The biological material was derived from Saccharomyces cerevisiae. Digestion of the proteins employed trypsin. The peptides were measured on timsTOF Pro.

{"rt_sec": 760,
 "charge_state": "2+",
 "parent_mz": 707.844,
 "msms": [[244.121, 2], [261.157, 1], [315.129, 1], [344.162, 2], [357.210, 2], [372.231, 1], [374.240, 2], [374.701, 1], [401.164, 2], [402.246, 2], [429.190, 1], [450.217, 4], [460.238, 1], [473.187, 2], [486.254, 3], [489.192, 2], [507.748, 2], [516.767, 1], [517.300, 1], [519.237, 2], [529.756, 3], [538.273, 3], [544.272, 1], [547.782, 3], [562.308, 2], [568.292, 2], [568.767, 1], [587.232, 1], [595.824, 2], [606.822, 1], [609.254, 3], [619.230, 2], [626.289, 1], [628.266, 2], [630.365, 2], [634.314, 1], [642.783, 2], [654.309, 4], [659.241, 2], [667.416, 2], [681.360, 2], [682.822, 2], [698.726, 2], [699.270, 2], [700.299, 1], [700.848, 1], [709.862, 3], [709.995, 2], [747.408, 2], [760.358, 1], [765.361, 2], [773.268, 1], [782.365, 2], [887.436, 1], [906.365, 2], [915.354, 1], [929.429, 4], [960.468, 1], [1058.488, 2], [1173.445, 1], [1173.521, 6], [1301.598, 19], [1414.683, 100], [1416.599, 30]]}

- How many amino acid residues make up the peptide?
  A total of 12 residues.

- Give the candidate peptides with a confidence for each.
  IKDEFQGFSTDK - 99%

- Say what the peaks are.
  450.217 is y4, 654.309 is y6, 782.365 is y7, 929.429 is y8, 1058.488 is y9, 1301.598 is y11, 357.210 is b3, 486.254 is b4, 642.783 is y11-NH3++, 568.767 is b10-NH3++, 626.289 is b11-NH3++, 1414.683 is precursor

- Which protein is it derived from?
  Vacuolar protein sorting-associated protein 5 (VPS5, Q92331), residues 630 to 641.

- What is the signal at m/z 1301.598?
  The peak at m/z 1301.598 is the ion y11, which here means the last 11 residues (KDEFQGFSTDK), charge 1+.

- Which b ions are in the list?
  b3 and b4.